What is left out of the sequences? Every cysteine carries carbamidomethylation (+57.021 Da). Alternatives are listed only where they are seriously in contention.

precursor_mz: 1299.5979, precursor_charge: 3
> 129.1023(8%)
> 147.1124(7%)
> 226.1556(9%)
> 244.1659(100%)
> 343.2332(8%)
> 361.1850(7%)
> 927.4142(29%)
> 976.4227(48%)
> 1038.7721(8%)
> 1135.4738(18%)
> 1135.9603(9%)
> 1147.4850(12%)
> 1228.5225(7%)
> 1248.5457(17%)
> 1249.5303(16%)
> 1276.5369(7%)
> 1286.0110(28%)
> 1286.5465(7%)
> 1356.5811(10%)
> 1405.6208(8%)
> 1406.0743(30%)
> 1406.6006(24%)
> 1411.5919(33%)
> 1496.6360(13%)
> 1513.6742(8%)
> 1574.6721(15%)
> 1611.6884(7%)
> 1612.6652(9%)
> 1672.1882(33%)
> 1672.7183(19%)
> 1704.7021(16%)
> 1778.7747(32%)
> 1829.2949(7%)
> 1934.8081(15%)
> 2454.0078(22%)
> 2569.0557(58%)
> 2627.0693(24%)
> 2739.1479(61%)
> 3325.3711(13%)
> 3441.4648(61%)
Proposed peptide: DMQQGGGPRPPPYDDNYAGHDQGN(+0.98)GLATNSTEVLVPK
Confidence: 25%
Also possible: DMQQGGGPRPPPYDDN(+0.98)YAGHDQGNGLATNSTEVLVPK (confidence 25%); anything else (confidence 50%)
The peaks do not settle the modification site.
Neutral mass: 3895.772 Da
Peak annotations (first sequence): 129.1023 (y1-H2O), 147.1124 (y1), 226.1556 (y2-H2O), 244.1659 (y2), 343.2332 (y3), 927.4142 (b9), 1405.6208 (b27(2+)), 1496.6360 (b14), 1611.6884 (b15), 2454.0078 (b23), 2569.0557 (b24), 2739.1479 (b26), 3325.3711 (b32-NH3), 3441.4648 (b33)

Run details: The study covers Spodoptera frugiperda and Trichoplusia ni. Sample details: strain: High Five; material: cells; extract: tryptic peptides, high pH reversed-phase prefractionated; method: MaxQuant Andromeda peak list, HCD FTMS. The digest was prepared with trypsin. Processing: isotope clusters collapsed and converted to charge 1; other peaks left as measured.